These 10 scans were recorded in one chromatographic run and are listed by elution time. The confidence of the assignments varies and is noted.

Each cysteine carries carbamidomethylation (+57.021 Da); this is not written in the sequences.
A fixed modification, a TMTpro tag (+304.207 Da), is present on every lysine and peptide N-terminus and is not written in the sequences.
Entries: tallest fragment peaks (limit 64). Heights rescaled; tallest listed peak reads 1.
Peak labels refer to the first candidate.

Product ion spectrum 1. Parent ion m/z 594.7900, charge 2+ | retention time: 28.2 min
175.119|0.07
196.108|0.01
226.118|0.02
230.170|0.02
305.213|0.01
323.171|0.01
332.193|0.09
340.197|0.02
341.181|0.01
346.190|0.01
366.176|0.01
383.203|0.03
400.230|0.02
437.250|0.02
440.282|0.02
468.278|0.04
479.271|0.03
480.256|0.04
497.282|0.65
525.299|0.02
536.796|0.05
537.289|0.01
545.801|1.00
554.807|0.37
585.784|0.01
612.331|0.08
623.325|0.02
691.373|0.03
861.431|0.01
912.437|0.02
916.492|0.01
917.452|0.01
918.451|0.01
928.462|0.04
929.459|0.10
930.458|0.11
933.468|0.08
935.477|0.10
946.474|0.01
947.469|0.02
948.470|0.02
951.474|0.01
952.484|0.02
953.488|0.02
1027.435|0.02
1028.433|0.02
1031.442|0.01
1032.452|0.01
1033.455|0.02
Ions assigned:
545.801 → parent-H3PO4++
497.282 → y4+
175.119 → y1+
480.256 → y4-NH3+
468.278 → b1+
691.373 → b4-H3PO4+
383.203 → y3-NH3+
479.271 → y4-H2O+
525.299 → b2+
623.325 → y6-H3PO4+
400.230 → y3+
226.118 → int. PQ
440.282 → a1+
585.784 → parent-H2O++
305.213 → whole tag
323.171 → int. PPQ
Proposed sequence: YGS[Phospho]PPQR
Est. probability: 99%
Bonds covered: 5 of 6
Source protein: Protein CASC3 (CASC3, O15234)
Location: 263-269
Organism: Homo sapiens
Order not fixed by the main ion series: P5-Q6

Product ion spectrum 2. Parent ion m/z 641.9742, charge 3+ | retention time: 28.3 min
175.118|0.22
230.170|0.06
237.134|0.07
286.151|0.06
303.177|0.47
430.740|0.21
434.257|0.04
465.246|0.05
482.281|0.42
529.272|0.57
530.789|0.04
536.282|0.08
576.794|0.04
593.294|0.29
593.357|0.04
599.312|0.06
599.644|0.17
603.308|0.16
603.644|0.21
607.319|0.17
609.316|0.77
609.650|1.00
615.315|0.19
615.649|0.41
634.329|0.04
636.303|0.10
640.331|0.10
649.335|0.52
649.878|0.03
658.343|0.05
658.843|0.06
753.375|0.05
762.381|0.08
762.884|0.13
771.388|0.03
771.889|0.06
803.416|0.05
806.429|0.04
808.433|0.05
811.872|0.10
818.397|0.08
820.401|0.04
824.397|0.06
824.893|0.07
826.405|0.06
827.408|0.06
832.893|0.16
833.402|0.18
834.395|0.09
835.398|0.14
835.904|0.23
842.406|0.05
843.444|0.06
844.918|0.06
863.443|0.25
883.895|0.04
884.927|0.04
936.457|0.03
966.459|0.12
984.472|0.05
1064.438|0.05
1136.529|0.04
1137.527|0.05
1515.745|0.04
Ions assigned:
609.650 → parent-H3PO4+++ M+1
609.316 → parent-H3PO4+++
529.272 → y4+
649.335 → b10-H3PO4++
303.177 → y2+
175.118 → y1+
430.740 → b5++
607.319 → b3+
762.884 → b12-H3PO4++ M+1
966.459 → y9-H3PO4+
636.303 → parent-NH3+++
762.381 → b12-H3PO4++
536.282 → b2+
286.151 → y2-NH3+
826.405 → b13-H3PO4++
843.444 → b5-NH3+
1064.438 → y9+
465.246 → b1+
Proposed sequence: CAAPRPPSSS[Phospho]PEQR
Est. probability: 95%
Bonds covered: 7 of 13
Source protein: Serine/threonine-protein phosphatase 6 regulatory subunit 3 (PPP6R3, Q5H9R7)
Location: 844-857
Organism: Homo sapiens
Order not fixed by the main ion series: P4-R5, P6-S10, P11-E12

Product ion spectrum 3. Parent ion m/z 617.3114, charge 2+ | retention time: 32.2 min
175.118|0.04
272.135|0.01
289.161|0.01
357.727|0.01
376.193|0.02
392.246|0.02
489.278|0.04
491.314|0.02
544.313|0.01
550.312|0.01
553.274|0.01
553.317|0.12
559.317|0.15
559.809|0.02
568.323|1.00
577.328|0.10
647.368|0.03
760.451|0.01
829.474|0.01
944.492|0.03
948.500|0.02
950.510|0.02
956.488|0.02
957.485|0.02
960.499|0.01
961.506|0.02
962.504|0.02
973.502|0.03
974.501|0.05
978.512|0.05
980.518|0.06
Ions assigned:
568.323 → parent-H3PO4++
175.118 → y1+
489.278 → y4+
647.368 → b4-H3PO4+
392.246 → b1+
491.314 → b2+
376.193 → y3+
289.161 → y2+
272.135 → y2-NH3+
760.451 → b5-H3PO4+
Proposed sequence: SVSS[Phospho]LSNR
Est. probability: 50%
Other candidates: SVS[Phospho]SLSNR (prob. 50%)
Source protein: Neuron navigator 1 (NAV1, Q8NEY1)
Location: 303-310
Organism: Homo sapiens

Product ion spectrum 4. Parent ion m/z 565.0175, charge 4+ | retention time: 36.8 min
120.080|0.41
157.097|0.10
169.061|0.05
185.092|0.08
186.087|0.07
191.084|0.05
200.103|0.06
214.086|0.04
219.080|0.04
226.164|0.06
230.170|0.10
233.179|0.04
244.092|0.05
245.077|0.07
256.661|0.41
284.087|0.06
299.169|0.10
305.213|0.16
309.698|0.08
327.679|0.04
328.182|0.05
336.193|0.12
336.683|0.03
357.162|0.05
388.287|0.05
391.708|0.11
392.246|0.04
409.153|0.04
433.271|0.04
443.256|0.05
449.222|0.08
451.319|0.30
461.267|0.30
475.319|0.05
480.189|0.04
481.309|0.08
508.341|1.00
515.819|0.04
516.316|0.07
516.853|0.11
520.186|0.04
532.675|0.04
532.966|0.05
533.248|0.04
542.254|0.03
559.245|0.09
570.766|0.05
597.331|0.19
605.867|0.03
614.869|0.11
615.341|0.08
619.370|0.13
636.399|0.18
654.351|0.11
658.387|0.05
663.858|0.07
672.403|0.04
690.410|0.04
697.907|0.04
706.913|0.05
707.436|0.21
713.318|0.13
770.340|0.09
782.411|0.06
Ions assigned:
508.341 → y2+
120.080 → immonium F
461.267 → b2-H3PO4+
451.319 → y1+
707.436 → y4+
636.399 → y3+
305.213 → whole tag
619.370 → y3-NH3+
713.318 → b4+
559.245 → b2+
770.340 → b5+
615.341 → b4-H3PO4+
245.077 → int. DE
186.087 → int. GQ
226.164 → y1++
200.103 → int. AQ
191.084 → int. M[Oxidation]A-CO
244.092 → int. QD
392.246 → b1+
690.410 → y4-NH3+
409.153 → int. GGFM[Oxidation]
219.080 → int. M[Oxidation]A
Proposed sequence: SS[Phospho]PGGQDEGGFM[Oxidation]AQGK
Est. probability: 98%
Bonds covered: 8 of 15
Source protein: Paxillin (PXN, P49023)
Location: 302-317
Organism: Homo sapiens
Order not fixed by the main ion series: P3-G4, Q6-M12

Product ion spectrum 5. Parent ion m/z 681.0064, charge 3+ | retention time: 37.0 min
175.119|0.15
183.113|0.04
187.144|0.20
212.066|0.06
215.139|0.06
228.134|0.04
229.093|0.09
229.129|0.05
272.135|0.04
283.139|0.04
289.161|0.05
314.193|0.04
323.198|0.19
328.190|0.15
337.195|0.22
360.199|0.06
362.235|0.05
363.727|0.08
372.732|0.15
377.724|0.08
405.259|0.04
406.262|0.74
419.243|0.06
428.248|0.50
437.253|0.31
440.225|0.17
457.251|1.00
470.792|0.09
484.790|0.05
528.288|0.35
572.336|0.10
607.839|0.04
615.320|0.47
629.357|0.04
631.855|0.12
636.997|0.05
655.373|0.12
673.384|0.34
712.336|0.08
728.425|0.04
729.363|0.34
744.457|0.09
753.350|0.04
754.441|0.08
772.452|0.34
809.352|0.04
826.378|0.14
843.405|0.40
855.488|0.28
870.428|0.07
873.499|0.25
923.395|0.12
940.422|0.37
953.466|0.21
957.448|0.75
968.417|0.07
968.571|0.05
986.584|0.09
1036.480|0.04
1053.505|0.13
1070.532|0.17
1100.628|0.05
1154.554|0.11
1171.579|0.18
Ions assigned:
457.251 → y4+
957.448 → y9+
406.262 → b1+
428.248 → int. VTLN
615.320 → y6+
843.405 → y8+
940.422 → y9-NH3+
528.288 → y5+
673.384 → b4-H3PO4+
729.363 → y7+
772.452 → b5-H3PO4+
873.499 → b6-H3PO4+
953.466 → b6-H2O+
187.144 → int. TL-CO
1171.579 → y11+
1070.532 → y10+
440.225 → y4-NH3+
175.119 → y1+
826.378 → y8-NH3+
1053.505 → y10-NH3+
1154.554 → y11-NH3+
572.336 → b3-H3PO4+
986.584 → b7-H3PO4+
229.093 → int. NN
712.336 → y7-NH3+
870.428 → b5+
215.139 → int. TL
360.199 → y3+
289.161 → y2+
1100.628 → b8-H3PO4+
229.129 → y4++
283.139 → int. PAN
753.350 → b4-H2O+
272.135 → y2-NH3+
228.134 → int. LN
Proposed sequence: TPS[Phospho]TVTLNNNSAPANR
Est. probability: 85%
Other candidates: TPST[Phospho]VTLNNNSAPANR (prob. 5%); T[Phospho]PSTVTLNNNSAPANR (prob. 5%)
Bonds covered: 12 of 15
Source protein: Kinase D-interacting substrate of 220 kDa (KIDINS220, Q9ULH0)
Location: 1679-1694
Organism: Homo sapiens
Order not fixed by the main ion series: P2-V5

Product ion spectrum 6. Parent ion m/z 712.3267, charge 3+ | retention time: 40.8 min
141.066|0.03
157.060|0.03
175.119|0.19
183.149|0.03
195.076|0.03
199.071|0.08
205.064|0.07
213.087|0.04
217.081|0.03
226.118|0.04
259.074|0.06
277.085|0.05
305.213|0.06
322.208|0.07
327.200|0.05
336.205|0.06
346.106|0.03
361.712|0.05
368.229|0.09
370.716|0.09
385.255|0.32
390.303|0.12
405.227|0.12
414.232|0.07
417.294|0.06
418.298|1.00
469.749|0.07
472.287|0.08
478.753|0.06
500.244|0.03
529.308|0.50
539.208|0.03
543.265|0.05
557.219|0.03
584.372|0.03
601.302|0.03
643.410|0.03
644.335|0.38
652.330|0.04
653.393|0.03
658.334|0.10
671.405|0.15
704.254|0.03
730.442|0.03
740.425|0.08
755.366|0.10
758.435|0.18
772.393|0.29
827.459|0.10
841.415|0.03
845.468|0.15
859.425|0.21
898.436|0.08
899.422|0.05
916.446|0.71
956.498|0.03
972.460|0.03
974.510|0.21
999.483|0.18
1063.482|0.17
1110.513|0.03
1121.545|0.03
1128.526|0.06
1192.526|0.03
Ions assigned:
418.298 → b1+
916.446 → y9+
529.308 → y5+
644.335 → y6+
385.255 → y3+
772.393 → y7+
859.425 → y8+
974.510 → b7-H3PO4+
175.119 → y1+
758.435 → b5-H3PO4+
999.483 → y10-CH4SO+
1063.482 → y10+
671.405 → b4-H3PO4+
845.468 → b6-H3PO4+
390.303 → a1+
755.366 → y7-NH3+
368.229 → y3-NH3+
199.071 → int. SE-H2O
898.436 → y9-H2O+
472.287 → y4+
205.064 → int. M[Oxidation]G
305.213 → whole tag
1128.526 → y11-CH4SO+
259.074 → int. EM[Oxidation]-H2O
899.422 → y9-NH3+
277.085 → int. EM[Oxidation]
841.415 → y8-H2O+
1121.545 → b8-H3PO4+
584.372 → b3-H3PO4+
217.081 → int. SE
1192.526 → y11+
Proposed sequence: LPS[Phospho]SSSEM[Oxidation]GSQDGSPLR
Est. probability: 55%
Other candidates: LPSS[Phospho]SSEM[Oxidation]GSQDGSPLR (prob. 40%)
Source protein: Glutathione hydrolase 7 (GGT7, Q9UJ14)
Location: 70-86
Organism: Homo sapiens

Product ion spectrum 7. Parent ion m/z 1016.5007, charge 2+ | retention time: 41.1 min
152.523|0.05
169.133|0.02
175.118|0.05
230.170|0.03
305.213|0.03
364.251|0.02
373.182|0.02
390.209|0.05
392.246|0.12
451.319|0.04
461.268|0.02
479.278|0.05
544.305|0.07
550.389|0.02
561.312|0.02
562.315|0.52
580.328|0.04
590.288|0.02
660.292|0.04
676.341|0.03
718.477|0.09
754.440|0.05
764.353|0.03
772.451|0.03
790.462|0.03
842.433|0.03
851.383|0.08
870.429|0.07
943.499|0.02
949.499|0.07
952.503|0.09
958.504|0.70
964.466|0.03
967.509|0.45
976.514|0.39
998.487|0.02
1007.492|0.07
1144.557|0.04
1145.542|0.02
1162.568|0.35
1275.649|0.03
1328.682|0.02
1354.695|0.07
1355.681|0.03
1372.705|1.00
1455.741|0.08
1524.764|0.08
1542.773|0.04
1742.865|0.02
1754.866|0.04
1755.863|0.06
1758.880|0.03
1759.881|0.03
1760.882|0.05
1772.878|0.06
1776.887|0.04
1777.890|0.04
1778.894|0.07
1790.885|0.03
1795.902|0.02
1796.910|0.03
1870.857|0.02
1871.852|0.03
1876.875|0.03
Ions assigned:
1372.705 → y13+
562.315 → b3-H3PO4+
967.509 → parent-H3PO4++
1162.568 → y11+
392.246 → b1+
851.383 → y8+
1455.741 → y14-H3PO4+
1354.695 → y13-H2O+
870.429 → b5+
1007.492 → parent-H2O++
390.209 → y3+
175.118 → y1+
479.278 → b2+
660.292 → b3+
1144.557 → y11-H2O+
1542.773 → y15-H3PO4+
1355.681 → b10+
964.466 → y9+
842.433 → a5+
764.353 → y7+
305.213 → whole tag
772.451 → b5-H3PO4+
1275.649 → y12+
1145.542 → y11-NH3+
364.251 → a1+
373.182 → y3-NH3+
461.268 → b2-H2O+
590.288 → y5+
Proposed sequence: SST[Phospho]PLPTISSSAENTR
Est. probability: 99%
Bonds covered: 12 of 15
Source protein: Lamina-associated polypeptide 2, isoform alpha (TMPO, P42166)
Location: 158-173
Organism: Homo sapiens
Order not fixed by the main ion series: P6-T7, A12-E13, N14-T15

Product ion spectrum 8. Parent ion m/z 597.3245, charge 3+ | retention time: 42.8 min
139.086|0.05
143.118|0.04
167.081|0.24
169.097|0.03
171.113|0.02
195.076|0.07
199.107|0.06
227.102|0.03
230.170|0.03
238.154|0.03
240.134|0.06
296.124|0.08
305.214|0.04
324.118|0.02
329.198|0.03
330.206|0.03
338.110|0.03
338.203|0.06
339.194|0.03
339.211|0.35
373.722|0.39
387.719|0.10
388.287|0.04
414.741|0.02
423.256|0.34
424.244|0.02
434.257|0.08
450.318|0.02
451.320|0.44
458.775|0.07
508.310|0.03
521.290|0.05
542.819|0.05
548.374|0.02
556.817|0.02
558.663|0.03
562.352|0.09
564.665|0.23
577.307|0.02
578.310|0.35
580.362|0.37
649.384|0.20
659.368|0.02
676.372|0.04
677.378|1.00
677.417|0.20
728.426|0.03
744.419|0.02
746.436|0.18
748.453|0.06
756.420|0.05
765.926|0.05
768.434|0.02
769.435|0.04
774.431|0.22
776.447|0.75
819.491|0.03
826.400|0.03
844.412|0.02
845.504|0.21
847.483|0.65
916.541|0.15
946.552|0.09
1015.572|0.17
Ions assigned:
677.378 → b4+
776.447 → b5+
847.483 → b6+
451.320 → y1+
373.722 → y4-H3PO4++
580.362 → y2+
578.310 → b3+
339.211 → y3++
423.256 → y5-H3PO4++
564.665 → parent-H3PO4+++
845.504 → y5-H3PO4+
677.417 → y3+
649.384 → a4+
746.436 → y4-H3PO4+
1015.572 → b8-H3PO4+
916.541 → y6-H3PO4+
946.552 → b7+
562.352 → y2-H2O+
434.257 → b1+
458.775 → y6-H3PO4++
199.107 → int. PE-CO
748.453 → a5+
521.290 → b2+
143.118 → int. VA-CO
305.214 → whole tag
819.491 → a6+
338.110 → int. AVS[Phospho]
508.310 → y7-H3PO4++
227.102 → int. PE
330.206 → y3-H2O++
826.400 → y4-H2O+
659.368 → b4-H2O+
844.412 → y4+
171.113 → int. VA
Proposed sequence: ESGVVAVS[Phospho]PEK
Est. probability: 99%
Bonds covered: 10 of 10
Source protein: Msx2-interacting protein (SPEN, Q96T58)
Location: 2113-2123
Organism: Homo sapiens
Order not fixed by the main ion series: none

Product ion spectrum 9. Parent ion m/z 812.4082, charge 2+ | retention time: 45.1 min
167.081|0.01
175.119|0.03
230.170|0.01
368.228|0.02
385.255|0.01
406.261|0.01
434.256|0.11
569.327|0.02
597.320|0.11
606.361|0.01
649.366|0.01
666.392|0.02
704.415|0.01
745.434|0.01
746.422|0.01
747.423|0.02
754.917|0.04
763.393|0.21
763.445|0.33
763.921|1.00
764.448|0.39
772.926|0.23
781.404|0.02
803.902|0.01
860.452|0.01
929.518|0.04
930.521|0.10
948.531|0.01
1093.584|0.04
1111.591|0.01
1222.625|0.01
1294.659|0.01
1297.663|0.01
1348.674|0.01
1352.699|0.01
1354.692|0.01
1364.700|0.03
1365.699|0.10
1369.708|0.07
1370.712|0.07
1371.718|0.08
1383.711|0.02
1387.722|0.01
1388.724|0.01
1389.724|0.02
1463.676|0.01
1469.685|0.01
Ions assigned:
763.445 → y7+
763.393 → b4-H3PO4+
434.256 → b1+
597.320 → b2+
929.518 → y9-H3PO4+
175.119 → y1+
569.327 → a2+
666.392 → y6+
368.228 → y3-NH3+
745.434 → y7-H2O+
406.261 → a1+
860.452 → b5-H3PO4+
385.255 → y3+
649.366 → y6-NH3+
803.902 → parent-NH3++
746.422 → y7-NH3+
Proposed sequence: EYPS[Phospho]PPPSPLR
Est. probability: 99%
Bonds covered: 6 of 10
Source protein: Protein TANC2 (TANC2, Q9HCD6)
Location: 1527-1537
Organism: Homo sapiens
Order not fixed by the main ion series: P3-S4, P6-S8, P9-L10

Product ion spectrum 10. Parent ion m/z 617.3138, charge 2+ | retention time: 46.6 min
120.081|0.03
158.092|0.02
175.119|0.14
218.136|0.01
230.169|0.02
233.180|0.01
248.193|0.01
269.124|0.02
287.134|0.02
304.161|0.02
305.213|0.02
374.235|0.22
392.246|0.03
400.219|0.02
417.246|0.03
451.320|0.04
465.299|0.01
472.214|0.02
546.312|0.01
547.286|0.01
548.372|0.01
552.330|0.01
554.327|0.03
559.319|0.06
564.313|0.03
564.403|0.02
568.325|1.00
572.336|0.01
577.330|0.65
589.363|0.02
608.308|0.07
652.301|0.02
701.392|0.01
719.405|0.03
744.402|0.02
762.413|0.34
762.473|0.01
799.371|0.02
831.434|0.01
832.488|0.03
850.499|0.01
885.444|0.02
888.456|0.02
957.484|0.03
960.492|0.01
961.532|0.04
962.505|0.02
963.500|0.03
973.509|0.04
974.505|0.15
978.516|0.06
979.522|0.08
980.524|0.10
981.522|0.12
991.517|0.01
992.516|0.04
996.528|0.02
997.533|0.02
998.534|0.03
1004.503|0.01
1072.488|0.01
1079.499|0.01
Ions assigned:
568.325 → parent-H3PO4++
762.413 → y6+
175.119 → y1+
608.308 → parent-H2O++
961.532 → b6-H3PO4+
120.081 → immonium F
564.313 → y4+
719.405 → b4-H3PO4+
417.246 → y3+
832.488 → b5-H3PO4+
472.214 → b1+
744.402 → y6-H2O+
305.213 → whole tag
799.371 → b4-H2O+
652.301 → b3-H2O+
287.134 → y2-NH3+
304.161 → y2+
158.092 → y1-NH3+
400.219 → y3-NH3+
572.336 → b3-H3PO4+
547.286 → y4-NH3+
Proposed sequence: S[Phospho]PTFLER
Est. probability: 99%
Bonds covered: 5 of 6
Source protein: Electrogenic sodium bicarbonate cotransporter 1 (SLC4A4, Q9Y6R1)
Location: 1069-1075
Organism: Homo sapiens
Order not fixed by the main ion series: P2-T3

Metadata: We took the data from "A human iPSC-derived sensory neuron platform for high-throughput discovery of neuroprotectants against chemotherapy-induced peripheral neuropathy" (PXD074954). The sample was prepared from Homo sapiens. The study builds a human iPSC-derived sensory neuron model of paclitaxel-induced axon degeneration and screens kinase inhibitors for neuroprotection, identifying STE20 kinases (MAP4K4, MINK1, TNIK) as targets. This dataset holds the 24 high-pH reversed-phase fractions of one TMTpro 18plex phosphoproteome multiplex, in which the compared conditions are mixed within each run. Sample conditions: run type: fraction series; extract: Fe-NTA phosphopeptide enrichment; fraction: 23. The protease used was trypsin. Measured on Orbitrap Ascend (HCD).